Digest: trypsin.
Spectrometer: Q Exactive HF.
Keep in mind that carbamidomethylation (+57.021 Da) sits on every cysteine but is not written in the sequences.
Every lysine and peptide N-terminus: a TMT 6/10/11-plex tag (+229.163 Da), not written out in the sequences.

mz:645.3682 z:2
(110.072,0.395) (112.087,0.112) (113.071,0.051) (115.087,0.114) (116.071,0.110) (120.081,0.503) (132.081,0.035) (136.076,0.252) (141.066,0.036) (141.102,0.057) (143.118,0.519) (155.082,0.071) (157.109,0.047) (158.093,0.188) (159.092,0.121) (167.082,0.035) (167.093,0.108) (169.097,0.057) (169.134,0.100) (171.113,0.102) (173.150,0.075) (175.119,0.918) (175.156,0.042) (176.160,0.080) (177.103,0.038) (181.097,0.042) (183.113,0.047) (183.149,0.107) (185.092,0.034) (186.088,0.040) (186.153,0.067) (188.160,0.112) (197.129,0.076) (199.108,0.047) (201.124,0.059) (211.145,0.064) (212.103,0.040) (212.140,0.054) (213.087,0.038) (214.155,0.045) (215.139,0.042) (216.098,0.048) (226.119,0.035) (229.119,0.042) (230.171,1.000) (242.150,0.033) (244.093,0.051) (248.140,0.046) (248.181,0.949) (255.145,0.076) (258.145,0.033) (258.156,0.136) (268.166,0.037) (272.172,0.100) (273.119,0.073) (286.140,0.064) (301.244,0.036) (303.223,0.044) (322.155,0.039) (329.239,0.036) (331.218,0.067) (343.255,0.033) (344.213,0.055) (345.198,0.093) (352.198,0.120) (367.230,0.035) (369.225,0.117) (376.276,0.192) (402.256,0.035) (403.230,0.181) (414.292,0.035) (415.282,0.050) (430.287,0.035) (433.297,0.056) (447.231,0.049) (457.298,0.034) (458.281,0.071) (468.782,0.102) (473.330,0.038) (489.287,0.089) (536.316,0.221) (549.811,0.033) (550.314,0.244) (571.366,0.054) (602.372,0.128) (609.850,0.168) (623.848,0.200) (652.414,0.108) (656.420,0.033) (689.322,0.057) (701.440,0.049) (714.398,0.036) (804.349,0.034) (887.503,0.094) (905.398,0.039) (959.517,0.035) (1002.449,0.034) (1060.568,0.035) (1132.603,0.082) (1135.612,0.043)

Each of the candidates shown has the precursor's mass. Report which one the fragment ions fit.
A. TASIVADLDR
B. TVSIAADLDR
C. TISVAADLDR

Chosen: A (TASIVADLDR).

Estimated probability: 99%
What each peak is: 112.087 is imm(R-NH3), 157.109 is y(1)-H2O, 158.093 is y(1)-NH3, 175.119 is y(1), 230.171 is tag ion, 273.119 is y(2)-NH3, 303.223 is a(1), 331.218 is b(1), 402.256 is b(2), 403.230 is y(3), 489.287 is b(3), 602.372 is b(4), 701.440 is b(5), 887.503 is b(7), 959.517 is y(9)